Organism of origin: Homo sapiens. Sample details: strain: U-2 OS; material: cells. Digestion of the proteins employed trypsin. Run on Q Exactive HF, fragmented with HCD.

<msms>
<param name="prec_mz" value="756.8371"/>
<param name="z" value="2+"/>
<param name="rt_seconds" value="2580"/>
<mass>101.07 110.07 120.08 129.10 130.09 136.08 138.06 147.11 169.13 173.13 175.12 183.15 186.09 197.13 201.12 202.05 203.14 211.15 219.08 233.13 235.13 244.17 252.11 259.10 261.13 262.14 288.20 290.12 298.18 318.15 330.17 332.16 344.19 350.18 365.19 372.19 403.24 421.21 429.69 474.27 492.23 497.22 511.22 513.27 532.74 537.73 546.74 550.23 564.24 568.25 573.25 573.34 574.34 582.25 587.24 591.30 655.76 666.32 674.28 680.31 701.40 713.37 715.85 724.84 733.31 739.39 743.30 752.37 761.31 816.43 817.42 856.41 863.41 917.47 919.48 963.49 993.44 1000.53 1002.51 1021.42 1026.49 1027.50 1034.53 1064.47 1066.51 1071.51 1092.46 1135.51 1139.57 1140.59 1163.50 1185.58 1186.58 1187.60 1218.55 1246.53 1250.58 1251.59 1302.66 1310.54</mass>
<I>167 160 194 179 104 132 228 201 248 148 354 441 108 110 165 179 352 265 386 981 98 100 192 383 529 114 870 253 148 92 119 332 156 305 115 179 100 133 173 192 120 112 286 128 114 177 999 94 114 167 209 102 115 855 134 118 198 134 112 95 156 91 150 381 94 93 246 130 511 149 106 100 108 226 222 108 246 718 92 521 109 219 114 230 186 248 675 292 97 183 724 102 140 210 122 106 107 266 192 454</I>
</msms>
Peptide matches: {"ADRDESSPYAAM[+15.9949]LA": 0.99}
Calculated mass: 1511.6562 Da; Matched intensity: 39%; Bonds covered: 8 of 13; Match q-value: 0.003; Neutral mass: 1511.660 Da; Order not fixed by the main ion series: A1-E5, L13-A14
Ions assigned:
ion	m/z
y2 +LA	203.14
y3 +M[+15.9949]	350.18
y4 +A	421.21
y7 +PYA	752.37
b5	587.24
b6 +S	674.28
b7 +S	761.31
b8²⁺ +P	429.69
b9 +Y	1021.42
b9²⁺	511.22
b10 +A	1092.46
b10²⁺	546.74
b11 +A	1163.50
b11²⁺	582.25
b12 +M[+15.9949]	1310.54
y3-H2O	332.16
b7-H2O	743.30
b10-H2O²⁺	537.73
b11-H2O²⁺	573.25
b12-CH4SO	1246.53
a7	733.31
a9	993.44
a10	1064.47
a11	1135.51
parent-CH4SO²⁺	724.84
int AAM[+15.9949]	290.12
int PYAAM[+15.9949]	550.23
immonium Y	136.08